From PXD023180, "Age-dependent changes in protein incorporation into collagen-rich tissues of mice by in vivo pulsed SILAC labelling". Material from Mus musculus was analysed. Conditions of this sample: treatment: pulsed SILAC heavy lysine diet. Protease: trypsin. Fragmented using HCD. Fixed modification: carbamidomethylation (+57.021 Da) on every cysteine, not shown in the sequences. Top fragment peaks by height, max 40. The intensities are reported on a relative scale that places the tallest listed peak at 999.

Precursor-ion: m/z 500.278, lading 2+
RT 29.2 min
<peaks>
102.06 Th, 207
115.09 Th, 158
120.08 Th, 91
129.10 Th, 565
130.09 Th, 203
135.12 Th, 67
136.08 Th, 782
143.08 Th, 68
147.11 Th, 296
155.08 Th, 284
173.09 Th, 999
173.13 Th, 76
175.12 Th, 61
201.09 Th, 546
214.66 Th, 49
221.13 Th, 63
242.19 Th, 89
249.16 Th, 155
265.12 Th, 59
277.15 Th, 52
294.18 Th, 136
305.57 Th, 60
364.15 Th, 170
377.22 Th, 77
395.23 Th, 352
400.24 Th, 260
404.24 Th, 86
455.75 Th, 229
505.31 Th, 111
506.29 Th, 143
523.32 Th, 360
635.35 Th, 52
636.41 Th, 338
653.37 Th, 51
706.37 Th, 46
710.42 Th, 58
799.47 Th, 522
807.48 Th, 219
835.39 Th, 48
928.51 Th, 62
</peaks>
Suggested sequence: AEYLKTFK, 0.99
Mods: none
Elemental formula: C48H74N10O13
Intensity explained: 80%
Cleavages seen: 7 of 7
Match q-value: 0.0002
Residues whose order the peaks leave open: none
Annotated peaks:
<peaks>
102.06 Th, 207 "imm E"
115.09 Th, 158 "?"
120.08 Th, 91 "imm F"
129.10 Th, 565 "y1-H2O"
130.09 Th, 203 "y1-NH3"
135.12 Th, 67 "?"
136.08 Th, 782 "imm Y"
143.08 Th, 68 "?"
147.11 Th, 296 "y1"
155.08 Th, 284 "?"
173.09 Th, 999 "a2"
173.13 Th, 76 "?"
175.12 Th, 61 "?"
201.09 Th, 546 "b2"
214.66 Th, 49 "?"
221.13 Th, 63 "?"
242.19 Th, 89 "int LK"
249.16 Th, 155 "?"
265.12 Th, 59 "?"
277.15 Th, 52 "y2-NH3"
294.18 Th, 136 "y2"
305.57 Th, 60 "?"
364.15 Th, 170 "b3"
377.22 Th, 77 "y3-H2O"
395.23 Th, 352 "y3"
400.24 Th, 260 "y6++"
404.24 Th, 86 "?"
455.75 Th, 229 "y7-H2O++"
505.31 Th, 111 "y4-H2O"
506.29 Th, 143 "y4-NH3"
523.32 Th, 360 "y4"
635.35 Th, 52 "?"
636.41 Th, 338 "y5"
653.37 Th, 51 "?"
706.37 Th, 46 "b6"
710.42 Th, 58 "?"
799.47 Th, 522 "y6"
807.48 Th, 219 "?"
835.39 Th, 48 "?"
928.51 Th, 62 "y7"
</peaks>